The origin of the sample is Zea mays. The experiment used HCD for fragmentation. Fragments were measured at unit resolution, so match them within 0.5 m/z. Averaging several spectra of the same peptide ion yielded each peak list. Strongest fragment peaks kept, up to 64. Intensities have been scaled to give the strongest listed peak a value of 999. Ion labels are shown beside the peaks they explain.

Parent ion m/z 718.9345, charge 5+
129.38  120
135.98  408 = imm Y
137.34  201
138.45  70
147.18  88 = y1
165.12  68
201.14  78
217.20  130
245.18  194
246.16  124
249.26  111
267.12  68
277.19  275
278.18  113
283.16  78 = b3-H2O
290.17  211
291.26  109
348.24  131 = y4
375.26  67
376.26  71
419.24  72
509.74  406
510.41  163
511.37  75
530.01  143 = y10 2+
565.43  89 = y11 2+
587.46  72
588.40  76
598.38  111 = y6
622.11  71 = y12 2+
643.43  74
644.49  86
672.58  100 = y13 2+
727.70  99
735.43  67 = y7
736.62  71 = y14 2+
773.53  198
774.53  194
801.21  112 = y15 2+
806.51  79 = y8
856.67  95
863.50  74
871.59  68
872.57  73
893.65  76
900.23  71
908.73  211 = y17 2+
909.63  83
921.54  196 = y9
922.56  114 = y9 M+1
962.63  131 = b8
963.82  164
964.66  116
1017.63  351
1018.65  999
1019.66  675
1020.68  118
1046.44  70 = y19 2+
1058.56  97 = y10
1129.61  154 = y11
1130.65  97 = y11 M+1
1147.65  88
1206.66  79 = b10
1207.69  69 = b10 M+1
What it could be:
1. VSNFLHYTPFMYFQSQEQTLAHDAHSYSGGK | 99%
Molecular formula: C163H228N42O49S; Monoisotopic mass: 3589.6361 Da; Explained intensity: 30%; Bond coverage: 16 of 30